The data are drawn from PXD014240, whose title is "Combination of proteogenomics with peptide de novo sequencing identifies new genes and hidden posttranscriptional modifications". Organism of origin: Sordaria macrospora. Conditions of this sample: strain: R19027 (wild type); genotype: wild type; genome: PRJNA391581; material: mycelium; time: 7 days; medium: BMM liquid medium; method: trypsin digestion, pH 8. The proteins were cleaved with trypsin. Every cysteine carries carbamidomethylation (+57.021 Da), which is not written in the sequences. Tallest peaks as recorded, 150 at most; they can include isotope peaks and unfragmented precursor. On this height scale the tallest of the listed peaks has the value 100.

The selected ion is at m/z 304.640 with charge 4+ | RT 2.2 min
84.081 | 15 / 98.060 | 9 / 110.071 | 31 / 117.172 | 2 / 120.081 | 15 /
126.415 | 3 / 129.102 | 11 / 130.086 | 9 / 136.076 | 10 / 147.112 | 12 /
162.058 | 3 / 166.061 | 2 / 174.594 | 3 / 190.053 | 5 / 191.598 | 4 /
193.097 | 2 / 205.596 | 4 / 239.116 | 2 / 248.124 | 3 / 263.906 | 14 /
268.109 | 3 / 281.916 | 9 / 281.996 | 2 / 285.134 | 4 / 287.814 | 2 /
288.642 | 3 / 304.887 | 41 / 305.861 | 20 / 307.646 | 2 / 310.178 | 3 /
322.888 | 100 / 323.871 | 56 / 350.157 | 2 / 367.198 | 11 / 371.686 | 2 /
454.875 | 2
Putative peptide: [Acetyl]-M[Oxidation]FHHTHGYK
Chance of being right: 99%
Could also be: none
PTMs: acetylation on the N-terminus and oxidation on M1; Theoretical neutral mass: 1214.5291 Da; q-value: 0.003
Marked peaks: 84.08 [immonium K-17]; 110.07 [immonium H]; 120.08 [immonium F]; 129.10 [y1-18]; 130.09 [y1-17]; 136.08 [immonium Y]; 147.11 [y1]; 162.06 [a1]; 190.05 [b1]; 248.12 [y6^3]; 288.64 [prec-64^4]; 310.18 [y2]; 367.20 [y3]; 371.69 [y6^2]